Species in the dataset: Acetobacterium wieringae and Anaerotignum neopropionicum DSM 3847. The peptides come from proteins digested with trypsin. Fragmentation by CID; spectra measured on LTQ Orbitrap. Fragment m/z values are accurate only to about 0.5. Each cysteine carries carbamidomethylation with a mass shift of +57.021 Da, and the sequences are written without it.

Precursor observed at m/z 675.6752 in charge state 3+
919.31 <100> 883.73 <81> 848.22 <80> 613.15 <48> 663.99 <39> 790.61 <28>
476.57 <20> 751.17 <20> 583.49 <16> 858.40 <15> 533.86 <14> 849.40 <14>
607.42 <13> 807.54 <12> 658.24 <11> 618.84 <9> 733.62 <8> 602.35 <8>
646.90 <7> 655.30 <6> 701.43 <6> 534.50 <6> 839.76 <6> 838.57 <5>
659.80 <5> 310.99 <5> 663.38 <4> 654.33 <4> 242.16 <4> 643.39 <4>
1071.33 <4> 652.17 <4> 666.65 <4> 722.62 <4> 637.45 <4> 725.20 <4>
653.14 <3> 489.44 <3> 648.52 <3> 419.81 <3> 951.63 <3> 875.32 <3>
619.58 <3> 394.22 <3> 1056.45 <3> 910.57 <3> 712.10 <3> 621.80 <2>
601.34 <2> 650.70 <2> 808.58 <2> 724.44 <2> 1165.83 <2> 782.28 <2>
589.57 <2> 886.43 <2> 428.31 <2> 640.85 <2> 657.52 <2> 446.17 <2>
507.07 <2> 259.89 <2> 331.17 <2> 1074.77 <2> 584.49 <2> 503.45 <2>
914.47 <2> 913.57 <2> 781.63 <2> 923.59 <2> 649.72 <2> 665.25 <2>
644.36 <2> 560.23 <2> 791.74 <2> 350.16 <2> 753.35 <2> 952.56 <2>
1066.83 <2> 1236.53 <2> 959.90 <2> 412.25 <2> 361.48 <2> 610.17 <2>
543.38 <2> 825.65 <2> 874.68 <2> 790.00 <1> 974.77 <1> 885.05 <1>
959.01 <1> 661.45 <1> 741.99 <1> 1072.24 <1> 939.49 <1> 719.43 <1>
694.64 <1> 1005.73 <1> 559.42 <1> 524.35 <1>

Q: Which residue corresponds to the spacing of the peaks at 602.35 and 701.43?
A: Gap of 99.08 observed, consistent with residue mass 99.07 for valine (V).

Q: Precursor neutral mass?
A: 2024.004 Da, from (m/z − 1.00728) × 3.

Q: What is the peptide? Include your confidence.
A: STAADNQTAVDIHVLQGER (almost certain, 98%)

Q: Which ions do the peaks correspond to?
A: {"602.35": "y5", "701.43": "y6", "838.57": "y7", "419.81": "y7++", "951.63": "y8", "476.57": "y8++", "533.86": "y9++", "1165.83": "y10", "583.49": "y10++", "618.84": "y11++", "733.62": "y13++", "790.61": "y14++", "848.22": "y15++", "883.73": "y16++", "919.31": "y17++", "613.15": "y17+++", "242.16": "b3-H2O", "1056.45": "b11-H2O", "607.42": "y17-H2O+++ or y17-NH3+++", "952.56": "y8 isotope"}